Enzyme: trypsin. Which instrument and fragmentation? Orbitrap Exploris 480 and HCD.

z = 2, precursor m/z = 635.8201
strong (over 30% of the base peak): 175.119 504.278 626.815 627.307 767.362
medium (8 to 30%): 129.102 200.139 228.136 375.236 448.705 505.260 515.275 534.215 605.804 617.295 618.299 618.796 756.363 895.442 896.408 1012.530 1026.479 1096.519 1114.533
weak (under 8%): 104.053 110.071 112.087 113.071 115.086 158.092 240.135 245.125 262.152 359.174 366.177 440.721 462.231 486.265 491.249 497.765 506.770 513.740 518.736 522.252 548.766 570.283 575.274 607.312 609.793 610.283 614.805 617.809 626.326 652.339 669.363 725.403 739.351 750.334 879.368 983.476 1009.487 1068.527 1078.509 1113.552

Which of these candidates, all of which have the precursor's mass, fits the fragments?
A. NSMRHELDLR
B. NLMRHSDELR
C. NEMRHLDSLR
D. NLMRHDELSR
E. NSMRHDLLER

NLMRHDELSR (D). b and y ions matched in the spectrum: 3 for A, 9 for B, 6 for C, 16 for D and 3 for E.

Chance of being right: 99%
Annotated peaks:
- 104.053: immonium M
- 110.071: immonium H
- 112.087: immonium R-NH3
- 158.092: y1-NH3
- 175.119: y1
- 200.139: a2
- 228.136: b2
- 245.125: y2-NH3
- 262.152: y2
- 359.174: b3
- 375.236: y3
- 448.705: b7^2
- 486.265: y4-H2O
- 504.278: y4
- 513.740: y8-NH3^2
- 515.275: b4
- 522.252: y8^2
- 548.766: b9^2
- 570.283: y9-NH3^2
- 626.815: prec-H2O^2
- 627.307: prec-NH3^2
- 652.339: b5
- 750.334: b6-NH3
- 756.363: y6
- 767.362: b6
- 879.368: b7-NH3
- 895.442: y7-NH3
- 896.408: b7
- 1009.487: b8
- 1026.479: y8-NH3
- 1068.527: a9
- 1078.509: b9-H2O
- 1096.519: b9